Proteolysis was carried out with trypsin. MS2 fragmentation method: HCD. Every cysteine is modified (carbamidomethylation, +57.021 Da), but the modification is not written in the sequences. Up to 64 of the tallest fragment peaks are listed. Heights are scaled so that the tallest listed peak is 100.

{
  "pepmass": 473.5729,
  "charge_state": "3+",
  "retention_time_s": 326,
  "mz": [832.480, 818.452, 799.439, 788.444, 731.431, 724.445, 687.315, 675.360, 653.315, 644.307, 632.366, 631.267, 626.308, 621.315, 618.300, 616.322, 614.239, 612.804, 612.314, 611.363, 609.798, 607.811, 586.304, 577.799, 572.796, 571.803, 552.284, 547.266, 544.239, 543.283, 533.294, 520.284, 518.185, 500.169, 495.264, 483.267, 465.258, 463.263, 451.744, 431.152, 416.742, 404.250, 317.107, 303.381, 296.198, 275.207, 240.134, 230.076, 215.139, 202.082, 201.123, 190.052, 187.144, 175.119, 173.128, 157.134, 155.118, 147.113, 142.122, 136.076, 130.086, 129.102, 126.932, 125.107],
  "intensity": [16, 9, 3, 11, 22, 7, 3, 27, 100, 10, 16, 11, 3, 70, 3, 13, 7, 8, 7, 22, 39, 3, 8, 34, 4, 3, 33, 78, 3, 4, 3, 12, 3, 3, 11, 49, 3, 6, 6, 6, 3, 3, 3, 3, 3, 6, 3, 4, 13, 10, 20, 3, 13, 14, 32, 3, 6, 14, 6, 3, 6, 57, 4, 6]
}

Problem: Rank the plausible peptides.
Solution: LSDNSNIKPQM(+15.99)R [99%]

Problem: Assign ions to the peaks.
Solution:
m/z 173.128: a2
m/z 175.119: y1
m/z 201.123: b2
m/z 202.082: NS internal
m/z 230.076: DN internal
m/z 317.107: SDN internal
m/z 431.152: DNSN internal
m/z 451.744: y7^2
m/z 463.263: y8-CH4SO^2
m/z 483.267: y4-CH4SO
m/z 495.264: y8^2
m/z 520.284: y9-CH4SO^2
m/z 543.283: y9-H2O^2
m/z 547.266: y4
m/z 552.284: y9^2
m/z 577.799: y10-CH4SO^2
m/z 609.798: y10^2
m/z 611.363: y5-CH4SO
m/z 614.239: b6-NH3
m/z 621.315: y11-CH4SO^2
m/z 631.267: b6
m/z 644.307: y11-H2O^2
m/z 653.315: y11^2
m/z 675.360: y5
m/z 724.445: y6-CH4SO
m/z 788.444: y6

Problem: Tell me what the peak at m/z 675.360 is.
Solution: m/z: 675.360 | Ion: y5 | Description: the last 5 residues (KPQMR), charge 1+

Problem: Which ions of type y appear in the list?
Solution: y1, y4, y5, y6, y7, y8, y9, y10 and y11.

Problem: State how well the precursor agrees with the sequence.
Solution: Referenced to the computed m/z of 473.5734, the error is -1.1 ppm.